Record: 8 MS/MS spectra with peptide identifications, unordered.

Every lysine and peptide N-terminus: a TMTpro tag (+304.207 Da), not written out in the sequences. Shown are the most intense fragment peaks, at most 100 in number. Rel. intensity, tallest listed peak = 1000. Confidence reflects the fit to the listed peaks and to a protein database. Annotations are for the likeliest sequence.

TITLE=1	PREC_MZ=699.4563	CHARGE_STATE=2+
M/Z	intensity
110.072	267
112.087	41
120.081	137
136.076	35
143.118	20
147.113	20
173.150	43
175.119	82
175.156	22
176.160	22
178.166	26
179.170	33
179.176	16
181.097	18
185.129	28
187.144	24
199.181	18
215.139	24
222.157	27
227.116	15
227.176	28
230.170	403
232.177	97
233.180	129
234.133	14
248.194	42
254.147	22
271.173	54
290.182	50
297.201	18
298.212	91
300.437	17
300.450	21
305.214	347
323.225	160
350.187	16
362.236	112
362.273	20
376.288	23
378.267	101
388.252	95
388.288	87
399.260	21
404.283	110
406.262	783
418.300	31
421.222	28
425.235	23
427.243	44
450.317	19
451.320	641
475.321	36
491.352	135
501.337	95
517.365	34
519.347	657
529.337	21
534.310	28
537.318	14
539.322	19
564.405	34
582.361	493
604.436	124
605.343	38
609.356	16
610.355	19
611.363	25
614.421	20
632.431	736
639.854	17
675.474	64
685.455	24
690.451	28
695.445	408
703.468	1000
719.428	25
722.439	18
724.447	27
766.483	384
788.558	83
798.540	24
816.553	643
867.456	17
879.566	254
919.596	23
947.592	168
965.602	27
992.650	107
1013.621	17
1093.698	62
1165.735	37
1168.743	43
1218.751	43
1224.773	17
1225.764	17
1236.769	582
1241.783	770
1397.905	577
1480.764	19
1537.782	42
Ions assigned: y(1) at 451.320, y(2) at 582.361, y(3) at 695.445, y(4) at 766.483, y(5) at 879.566, y(6) at 992.650, b(1) at 406.262, b(2) at 519.347, b(3) at 632.431, b(4) at 703.468, b(5) at 816.553, b(6) at 947.592, b(2)-H2O at 501.337, b(3)-H2O at 614.421, b(4)-H2O at 685.455, b(5)-H2O at 798.540, a(1) at 378.267, a(2) at 491.352, a(3) at 604.436, a(4) at 675.474, a(5) at 788.558, a(6) at 919.596, precursor-H2O^2+ at 690.451, precursor at 1397.905, int LA at 185.129, int IL-CO at 199.181, int IL at 227.176, int ILA at 298.212, tag ion at 305.214
Call: TILALMK (confident, 99%)
Explained intensity: 64%
Bonds covered: 6 of 6
Protein match: Annexin A11 (ANXA11, P50995)
Residues: 265-271
Species: Homo sapiens
Neutral mass: 1396.898 Da

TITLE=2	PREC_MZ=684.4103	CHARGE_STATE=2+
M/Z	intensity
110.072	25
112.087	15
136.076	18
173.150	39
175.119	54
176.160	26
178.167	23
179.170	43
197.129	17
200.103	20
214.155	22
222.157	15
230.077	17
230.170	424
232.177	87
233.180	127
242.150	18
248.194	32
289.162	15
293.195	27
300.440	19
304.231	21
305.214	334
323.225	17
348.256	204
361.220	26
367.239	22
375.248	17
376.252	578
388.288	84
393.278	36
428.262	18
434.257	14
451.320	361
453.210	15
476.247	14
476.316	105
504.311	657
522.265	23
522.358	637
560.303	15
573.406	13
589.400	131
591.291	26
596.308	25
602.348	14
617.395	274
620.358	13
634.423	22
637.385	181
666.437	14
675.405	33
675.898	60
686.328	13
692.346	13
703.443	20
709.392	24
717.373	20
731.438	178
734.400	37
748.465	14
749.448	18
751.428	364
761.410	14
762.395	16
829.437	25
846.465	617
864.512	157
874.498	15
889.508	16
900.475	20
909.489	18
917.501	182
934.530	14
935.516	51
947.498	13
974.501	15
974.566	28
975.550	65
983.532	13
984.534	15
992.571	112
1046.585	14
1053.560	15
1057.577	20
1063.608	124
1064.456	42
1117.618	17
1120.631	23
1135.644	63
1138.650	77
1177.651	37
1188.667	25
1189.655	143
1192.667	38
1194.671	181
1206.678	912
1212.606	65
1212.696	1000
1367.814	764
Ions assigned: y(1) at 451.320, y(2) at 522.358, y(3) at 637.385, y(4) at 751.428, y(5) at 864.512, y(6) at 992.571, b(1) at 376.252, b(2) at 504.311, b(3) at 617.395, b(4) at 731.438, b(5) at 846.465, b(6) at 917.501, y(3)-NH3 at 620.358, y(4)-NH3 at 734.400, y(6)-H2O at 974.566, y(6)-NH3 at 975.550, b(5)-NH3 at 829.437, b(6)-NH3 at 900.475, a(1) at 348.256, a(2) at 476.316, a(3) at 589.400, a(4) at 703.443, a(6) at 889.508, precursor-H2O^2+ at 675.405, precursor-NH3^2+ at 675.898, precursor at 1367.814, int QI-CO at 214.155, int ND at 230.077, int QI at 242.150, tag ion at 305.214
Call: AQINDAK (confident, 99%)
Explained intensity: 58%
Bonds covered: 6 of 6
Protein match: Laminin subunit alpha-4 (LAMA4, Q16363)
Residues: 1129-1135
Species: Homo sapiens
Neutral mass: 1366.806 Da

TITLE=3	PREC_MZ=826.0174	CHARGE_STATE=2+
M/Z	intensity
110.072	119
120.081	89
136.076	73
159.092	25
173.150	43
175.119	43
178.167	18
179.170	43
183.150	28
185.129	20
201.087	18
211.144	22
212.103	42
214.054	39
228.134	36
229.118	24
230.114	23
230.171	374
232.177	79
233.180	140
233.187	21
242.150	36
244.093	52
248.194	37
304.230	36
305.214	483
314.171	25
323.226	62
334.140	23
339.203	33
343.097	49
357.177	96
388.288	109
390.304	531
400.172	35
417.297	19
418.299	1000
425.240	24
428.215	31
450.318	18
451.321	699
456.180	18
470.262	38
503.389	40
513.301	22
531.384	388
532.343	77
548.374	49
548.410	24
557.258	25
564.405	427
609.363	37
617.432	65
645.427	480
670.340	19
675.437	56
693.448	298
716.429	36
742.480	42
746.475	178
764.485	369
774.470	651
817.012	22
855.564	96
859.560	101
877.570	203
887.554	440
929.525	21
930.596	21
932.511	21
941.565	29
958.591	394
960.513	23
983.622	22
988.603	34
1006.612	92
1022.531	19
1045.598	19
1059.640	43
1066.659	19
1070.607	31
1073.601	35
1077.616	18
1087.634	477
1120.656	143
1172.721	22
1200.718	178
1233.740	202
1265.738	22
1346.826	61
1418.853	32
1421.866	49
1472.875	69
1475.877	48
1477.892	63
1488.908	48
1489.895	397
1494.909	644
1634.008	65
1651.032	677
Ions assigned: y(1) at 451.321, y(2) at 564.405, y(3) at 693.448, y(4) at 764.485, y(5) at 877.570, y(6) at 1006.612, y(7) at 1120.656, y(8) at 1233.740, b(1) at 418.299, b(2) at 531.384, b(3) at 645.427, b(4) at 774.470, b(5) at 887.554, b(6) at 958.591, b(7) at 1087.634, b(8) at 1200.718, y(3)-H2O at 675.437, y(4)-H2O at 746.475, y(5)-H2O at 859.560, y(6)-H2O at 988.603, b(6)-NH3 at 941.565, b(7)-NH3 at 1070.607, a(1) at 390.304, a(2) at 503.389, a(3) at 617.432, a(6) at 930.596, a(7) at 1059.640, a(8) at 1172.721, precursor-H2O^2+ at 817.012, precursor at 1651.032, int LA at 185.129, int AE at 201.087, int LN at 228.134, int NE at 244.093, int ELA at 314.171, int LNE at 357.177, int NELA at 428.215, int LNEL at 470.262, tag ion at 305.214
Call: ILNELAELK (confident, 99%)
Explained intensity: 70%
Bonds covered: 8 of 8
Protein match: Protein diaphanous homolog 2 (DIAPH2, O60879)
Residues: 760-768
Species: Homo sapiens
Neutral mass: 1650.020 Da

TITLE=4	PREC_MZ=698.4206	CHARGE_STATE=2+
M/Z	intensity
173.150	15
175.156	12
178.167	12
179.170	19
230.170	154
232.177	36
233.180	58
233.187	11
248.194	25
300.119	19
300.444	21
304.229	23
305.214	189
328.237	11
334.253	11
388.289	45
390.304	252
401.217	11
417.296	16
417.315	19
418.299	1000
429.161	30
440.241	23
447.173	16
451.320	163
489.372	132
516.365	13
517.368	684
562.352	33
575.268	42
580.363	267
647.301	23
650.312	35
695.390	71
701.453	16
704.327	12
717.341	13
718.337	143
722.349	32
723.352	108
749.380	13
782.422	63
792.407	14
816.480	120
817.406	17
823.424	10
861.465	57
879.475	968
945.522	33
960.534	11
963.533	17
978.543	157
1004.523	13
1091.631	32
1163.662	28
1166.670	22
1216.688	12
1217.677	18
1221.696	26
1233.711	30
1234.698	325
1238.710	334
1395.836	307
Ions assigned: y(1) at 451.320, y(2) at 580.363, y(3) at 695.390, y(4) at 782.422, y(5) at 879.475, y(5)^2+ at 440.241, y(6) at 978.543, b(1) at 418.299, b(2) at 517.368, b(4) at 701.453, b(5) at 816.480, b(6) at 945.522, y(2)-H2O at 562.352, y(5)-H2O at 861.465, y(6)-H2O at 960.534, a(1) at 390.304, a(2) at 489.372, precursor at 1395.836, int PSD at 300.119, int PSDE at 429.161, tag ion at 305.214
Call: LVPSDEK (confident, 99%)
Explained intensity: 71%
Bonds covered: 6 of 6
Protein match: Titin (TTN, Q8WZ42)
Residues: 4326-4332
Species: Homo sapiens
Neutral mass: 1394.827 Da

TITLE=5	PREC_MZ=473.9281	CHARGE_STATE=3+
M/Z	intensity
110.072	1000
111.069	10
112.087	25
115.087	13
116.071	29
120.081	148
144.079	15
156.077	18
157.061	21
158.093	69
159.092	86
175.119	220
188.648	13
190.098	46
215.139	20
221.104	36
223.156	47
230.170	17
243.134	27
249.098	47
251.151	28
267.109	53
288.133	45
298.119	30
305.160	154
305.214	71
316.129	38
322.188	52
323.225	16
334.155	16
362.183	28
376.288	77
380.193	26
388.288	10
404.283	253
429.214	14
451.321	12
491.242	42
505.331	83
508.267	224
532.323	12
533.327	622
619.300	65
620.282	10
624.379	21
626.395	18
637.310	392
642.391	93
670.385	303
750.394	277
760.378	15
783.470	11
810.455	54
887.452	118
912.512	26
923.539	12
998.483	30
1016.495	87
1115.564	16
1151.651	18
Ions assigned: y(1) at 175.119, y(2) at 322.188, y(3) at 508.267, y(4) at 637.310, y(5) at 750.394, y(6) at 887.452, y(7) at 1016.495, b(1) at 404.283, b(2) at 533.327, b(3) at 670.385, b(4) at 783.470, b(5) at 912.512, y(1)-NH3 at 158.093, y(2)-NH3 at 305.160, y(3)-NH3 at 491.242, y(4)-H2O at 619.300, y(4)-NH3 at 620.282, y(7)-H2O at 998.483, a(1) at 376.288, a(2) at 505.331, a(3) at 642.391, int IE-CO at 215.139, int HI-CO at 223.156, int IE at 243.134, int EH-H2O at 249.098, int HI at 251.151, int EH at 267.109, int EW-CO at 288.133, int EW-H2O at 298.119, int EW at 316.129, int WF at 334.155, int EHI-H2O at 362.183, int EHI at 380.193, int IEW at 429.214, H immonium at 110.072, R-NH3 immonium at 112.087, F immonium at 120.081, W immonium at 159.092, tag ion at 305.214
Call: VEHIEWFR (confident, 99%)
Explained intensity: 92%
Bonds covered: 7 of 7
Protein match: Small ribosomal subunit protein mS31 (MRPS31, Q92665)
Residues: 370-377
Species: Homo sapiens
Neutral mass: 1418.762 Da

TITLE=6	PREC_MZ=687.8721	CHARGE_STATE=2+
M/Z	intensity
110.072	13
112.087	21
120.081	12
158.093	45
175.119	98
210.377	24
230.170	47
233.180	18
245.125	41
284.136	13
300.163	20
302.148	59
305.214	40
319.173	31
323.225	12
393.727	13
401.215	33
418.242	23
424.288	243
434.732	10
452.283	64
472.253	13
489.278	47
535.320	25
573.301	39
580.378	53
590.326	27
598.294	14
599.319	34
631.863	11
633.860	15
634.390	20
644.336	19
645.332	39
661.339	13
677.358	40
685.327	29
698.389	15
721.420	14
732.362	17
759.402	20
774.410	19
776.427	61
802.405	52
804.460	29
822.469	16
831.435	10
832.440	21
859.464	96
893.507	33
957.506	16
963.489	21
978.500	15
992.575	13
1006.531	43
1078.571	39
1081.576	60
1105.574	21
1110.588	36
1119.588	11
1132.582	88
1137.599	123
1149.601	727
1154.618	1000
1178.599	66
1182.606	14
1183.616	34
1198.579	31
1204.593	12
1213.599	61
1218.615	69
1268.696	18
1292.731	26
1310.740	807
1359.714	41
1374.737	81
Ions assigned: y(1) at 175.119, y(3) at 319.173, y(4) at 418.242, y(5) at 489.278, y(6) at 590.326, y(7) at 677.358, y(8) at 776.427, b(1) at 452.283, b(2) at 599.319, b(3) at 698.389, b(6) at 957.506, y(1)-NH3 at 158.093, y(2)-NH3 at 245.125, y(3)-NH3 at 302.148, y(4)-NH3 at 401.215, y(5)-NH3 at 472.253, y(6)-NH3 at 573.301, y(8)-NH3 at 759.402, y(9)-CH4SO at 859.464, b(2)-CH4SO at 535.320, b(3)-CH4SO at 634.390, b(4)-CH4SO at 721.420, b(5)-CH4SO at 822.469, b(6)-CH4SO at 893.507, b(7)-CH4SO at 992.575, b(9)-H2O at 1182.606, a(1) at 424.288, precursor at 1374.737, R-NH3 immonium at 112.087, F immonium at 120.081, tag ion at 305.214
Call: FM(ox)VSTAVGSR (confident, 99%)
Explained intensity: 26%
Bonds covered: 8 of 9
Protein match: Supervillin (SVIL, O95425)
Residues: 1787-1796
Species: Homo sapiens
Neutral mass: 1373.730 Da

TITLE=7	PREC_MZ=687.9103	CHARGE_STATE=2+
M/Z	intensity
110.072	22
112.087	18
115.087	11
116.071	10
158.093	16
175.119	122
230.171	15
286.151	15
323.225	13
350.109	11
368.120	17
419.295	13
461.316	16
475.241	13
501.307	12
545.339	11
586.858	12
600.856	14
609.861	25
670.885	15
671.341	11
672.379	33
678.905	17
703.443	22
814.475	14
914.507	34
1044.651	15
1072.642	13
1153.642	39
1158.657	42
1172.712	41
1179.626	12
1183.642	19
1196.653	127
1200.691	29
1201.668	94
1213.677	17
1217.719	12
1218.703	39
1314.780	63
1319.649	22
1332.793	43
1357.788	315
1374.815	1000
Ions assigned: y(1) at 175.119, y(6) at 672.379, y(8) at 914.507, b(1) at 461.316, b(3) at 703.443, b(6)^2+ at 501.307, b(7) at 1072.642, b(8)^2+ at 600.856, y(1)-NH3 at 158.093, y(2)-NH3 at 286.151, b(4)-NH3 at 814.475, a(7) at 1044.651, precursor-H2O^2+ at 678.905, precursor at 1374.815, R-NH3 immonium at 112.087
Call: RLEQLGAQR (probable, 90%)
Explained intensity: 55%
Bonds covered: 5 of 8
Protein match: NADPH--cytochrome P450 reductase (POR, P16435)
Residues: 191-199
Species: Homo sapiens
Neutral mass: 1373.806 Da

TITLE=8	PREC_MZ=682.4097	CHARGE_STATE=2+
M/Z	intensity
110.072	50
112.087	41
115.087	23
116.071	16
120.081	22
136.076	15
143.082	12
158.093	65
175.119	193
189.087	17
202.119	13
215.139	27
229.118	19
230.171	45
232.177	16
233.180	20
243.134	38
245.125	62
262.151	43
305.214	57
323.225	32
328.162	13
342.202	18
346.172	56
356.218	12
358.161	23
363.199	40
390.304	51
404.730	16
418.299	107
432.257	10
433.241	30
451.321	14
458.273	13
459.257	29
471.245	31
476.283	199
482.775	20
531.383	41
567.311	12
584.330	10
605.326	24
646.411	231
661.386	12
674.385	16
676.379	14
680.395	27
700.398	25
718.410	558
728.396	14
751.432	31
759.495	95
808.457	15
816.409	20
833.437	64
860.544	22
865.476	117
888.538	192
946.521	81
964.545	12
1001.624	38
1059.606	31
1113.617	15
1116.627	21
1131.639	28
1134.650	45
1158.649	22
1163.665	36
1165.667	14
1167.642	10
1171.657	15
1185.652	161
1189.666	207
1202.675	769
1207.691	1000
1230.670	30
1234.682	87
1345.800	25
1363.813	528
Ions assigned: y(1) at 175.119, y(2) at 262.151, y(3) at 363.199, y(4) at 476.283, y(5) at 605.326, y(6) at 718.410, y(7) at 833.437, y(8) at 946.521, b(1) at 418.299, b(2) at 531.383, b(3) at 646.411, b(4) at 759.495, b(5) at 888.538, b(6) at 1001.624, y(1)-NH3 at 158.093, y(2)-NH3 at 245.125, y(3)-NH3 at 346.172, y(4)-H2O at 458.273, y(4)-NH3 at 459.257, y(6)-H2O at 700.398, y(7)-NH3 at 816.409, a(1) at 390.304, a(5) at 860.544, precursor at 1363.813, int LDL at 342.202, int LEL at 356.218, int DLE at 358.161, int LDLE at 471.245, R-NH3 immonium at 112.087, tag ion at 305.214
Call: LLDLELTSR (confident, 99%)
Explained intensity: 48%
Bonds covered: 8 of 8
Protein match: Small ribosomal subunit protein bS1m (MRPS28, Q9Y2Q9)
Residues: 144-152
Species: Homo sapiens
Neutral mass: 1362.805 Da

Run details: In terms of species, the sample is from Homo sapiens. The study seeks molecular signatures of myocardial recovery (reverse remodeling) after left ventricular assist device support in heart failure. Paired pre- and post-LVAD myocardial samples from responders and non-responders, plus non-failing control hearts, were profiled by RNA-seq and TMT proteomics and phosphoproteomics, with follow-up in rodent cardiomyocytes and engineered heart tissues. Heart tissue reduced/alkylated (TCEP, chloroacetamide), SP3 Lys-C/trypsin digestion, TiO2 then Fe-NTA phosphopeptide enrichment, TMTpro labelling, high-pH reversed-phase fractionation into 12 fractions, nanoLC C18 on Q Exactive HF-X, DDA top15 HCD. Proteins were proteolysed with trypsin. Instrument for these spectra: Q Exactive HF-X. The software merged each recognised isotope cluster into one peak at charge 1.